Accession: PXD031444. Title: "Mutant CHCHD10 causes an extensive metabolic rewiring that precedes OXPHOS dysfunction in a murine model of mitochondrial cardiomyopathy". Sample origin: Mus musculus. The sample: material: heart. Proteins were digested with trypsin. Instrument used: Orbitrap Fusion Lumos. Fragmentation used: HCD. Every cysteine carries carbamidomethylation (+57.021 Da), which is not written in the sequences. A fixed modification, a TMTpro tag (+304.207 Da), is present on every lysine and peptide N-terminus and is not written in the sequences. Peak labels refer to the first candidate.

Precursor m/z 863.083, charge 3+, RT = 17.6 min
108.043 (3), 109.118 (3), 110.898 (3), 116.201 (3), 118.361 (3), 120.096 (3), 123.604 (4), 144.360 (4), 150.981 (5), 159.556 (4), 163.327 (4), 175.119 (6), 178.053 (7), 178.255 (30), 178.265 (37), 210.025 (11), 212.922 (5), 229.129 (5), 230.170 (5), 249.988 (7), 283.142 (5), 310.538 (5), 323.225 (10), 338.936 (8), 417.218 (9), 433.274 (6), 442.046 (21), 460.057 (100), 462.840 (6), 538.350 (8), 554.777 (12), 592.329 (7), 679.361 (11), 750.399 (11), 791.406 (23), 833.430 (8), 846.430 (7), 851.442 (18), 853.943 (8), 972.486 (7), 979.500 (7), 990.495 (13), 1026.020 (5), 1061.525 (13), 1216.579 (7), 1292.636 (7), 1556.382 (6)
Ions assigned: 175.119 (y1); 791.406 (y8); 990.495 (y10); 1061.525 (y11); 592.329 (b3); 679.361 (b4); 750.399 (b5); 851.442 (b6); 979.500 (b7); 229.129 (y2-NH3); 972.486 (y10-H2O); 833.430 (b6-H2O)
Peptide: GETSATQEETSTAQAGTSTAQAR (0.90)
Mods: only the fixed ones; Calculated mass: 2586.2330 Da; Intensity explained: 25%; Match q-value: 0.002; Measured neutral mass: 2586.227 Da; Stretches of unproven order: G1-T3, E8-T12, Q14-A15, G16-A22